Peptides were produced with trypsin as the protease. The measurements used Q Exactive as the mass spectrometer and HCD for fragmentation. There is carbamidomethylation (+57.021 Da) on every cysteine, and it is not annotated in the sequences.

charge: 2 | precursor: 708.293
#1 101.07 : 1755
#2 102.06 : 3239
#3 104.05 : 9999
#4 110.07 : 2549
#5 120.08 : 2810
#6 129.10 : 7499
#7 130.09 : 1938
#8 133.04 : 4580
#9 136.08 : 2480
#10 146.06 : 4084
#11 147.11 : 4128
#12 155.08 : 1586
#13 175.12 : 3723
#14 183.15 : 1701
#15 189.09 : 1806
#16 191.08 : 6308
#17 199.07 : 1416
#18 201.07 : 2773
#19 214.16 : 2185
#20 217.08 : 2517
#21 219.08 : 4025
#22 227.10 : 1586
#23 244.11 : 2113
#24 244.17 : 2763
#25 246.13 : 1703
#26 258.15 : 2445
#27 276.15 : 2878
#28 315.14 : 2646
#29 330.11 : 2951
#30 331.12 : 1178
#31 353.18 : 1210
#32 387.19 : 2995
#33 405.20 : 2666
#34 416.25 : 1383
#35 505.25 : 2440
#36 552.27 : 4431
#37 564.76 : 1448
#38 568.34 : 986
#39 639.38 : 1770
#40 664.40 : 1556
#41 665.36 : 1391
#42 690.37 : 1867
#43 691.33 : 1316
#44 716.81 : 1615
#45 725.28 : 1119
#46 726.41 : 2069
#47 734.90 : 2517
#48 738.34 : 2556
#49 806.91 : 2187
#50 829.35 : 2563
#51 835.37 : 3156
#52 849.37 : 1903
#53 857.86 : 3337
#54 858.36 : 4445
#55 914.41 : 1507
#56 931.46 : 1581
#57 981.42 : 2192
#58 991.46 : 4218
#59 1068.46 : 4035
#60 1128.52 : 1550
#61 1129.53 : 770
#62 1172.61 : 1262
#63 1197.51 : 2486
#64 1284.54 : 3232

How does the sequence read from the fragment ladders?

In neutral form, the 2+ precursor at m/z 708.293 has a mass of 1414.571 Da.

Series: y; read from: C-terminus; start: water plus a proton (19.018):
y1 147.11: +128.09 = K
y2 276.15: +129.04 = E
y3 405.20: +129.05 = E
y4 552.27: +147.07 = F
y5 738.34: +186.07 = W
y 1068.46: +330.12 = a stretch that the mass alone does not identify
y 1197.51: +129.05 = E
y 1284.54: +87.03 = S
How far from the last y ion to MH+? 131.04 = M

Combined: MSE[330.12]WFEEK. These steps give only the mass of each gap.

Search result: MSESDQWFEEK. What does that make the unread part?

SDQ weighs 330.118, for the gap of 330.12.
Calculated mass 1414.571 Da; observed 1414.571 Da.

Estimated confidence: 99%
Peak labels:
- M immonium, 104.05
- y1-H2O, 129.10
- a2, 191.08
- y4, 552.27
- y1, 147.11
- y8, 1068.46
- b2, 219.08
- E immonium, 102.06
- y10, 1284.54
- y3-H2O, 387.19
- b3-H2O, 330.11
- y2, 276.15
- F immonium, 120.08
- b2-H2O, 201.07
- y3, 405.20
- y5, 738.34
- y9, 1197.51
- y2-H2O, 258.15
- y1-NH3, 130.09
- y6-NH3, 849.37
- Q immonium, 101.07